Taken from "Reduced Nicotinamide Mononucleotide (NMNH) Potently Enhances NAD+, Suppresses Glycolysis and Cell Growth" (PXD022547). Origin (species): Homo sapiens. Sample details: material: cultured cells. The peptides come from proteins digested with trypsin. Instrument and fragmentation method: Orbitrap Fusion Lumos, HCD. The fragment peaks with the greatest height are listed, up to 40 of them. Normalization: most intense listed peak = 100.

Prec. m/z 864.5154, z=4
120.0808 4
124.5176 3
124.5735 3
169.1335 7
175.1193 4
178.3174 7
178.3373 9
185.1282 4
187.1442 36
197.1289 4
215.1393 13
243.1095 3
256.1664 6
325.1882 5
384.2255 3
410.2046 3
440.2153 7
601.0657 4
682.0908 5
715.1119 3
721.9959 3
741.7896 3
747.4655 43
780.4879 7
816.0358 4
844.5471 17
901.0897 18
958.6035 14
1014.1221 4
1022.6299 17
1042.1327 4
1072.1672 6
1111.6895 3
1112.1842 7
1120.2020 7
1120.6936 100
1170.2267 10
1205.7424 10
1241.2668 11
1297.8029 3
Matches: {"TIIGSFNGALAAVPVQDLGSTVIK(tmt)EVLK(tmt)R": "99%"}
Chemical formula: C151[13C]8H270N38[15N]2O44
Calculated mass: 3454.0329 Da
Mass error: -0.1 ppm
Intensity explained: 88%
Protein: Acetyl-CoA acetyltransferase, cytosolic (ACAT2, Q9BWD1)
Organism: Homo sapiens
Assignments: 120.0808 immonium F, 175.1193 y1, 185.1282 internal-AL, 187.1442 a2, 197.1289 b2-18, 215.1393 b2, 243.1095 internal-NGA, 256.1664 internal-ALA, 325.1882 internal-PVQ, 440.2153 internal-PVQD, 601.0657 y12(3+), 682.0908 y14(3+), 715.1119 y15(3+), 721.9959 y8(2+), 747.4655 y16(3+), 780.4879 y17(3+), 816.0358 y10(2+), 844.5471 y11(2+), 901.0897 y12(2+), 958.6035 y13(2+), 1014.1221 y14-17(2+), 1022.6299 y14(2+), 1072.1672 y15(2+), 1111.6895 y16-18(2+), 1112.1842 y16-17(2+), 1120.6936 y16(2+), 1170.2267 y17(2+), 1205.7424 y18(2+), 1241.2668 y19(2+), 1297.8029 y20(2+)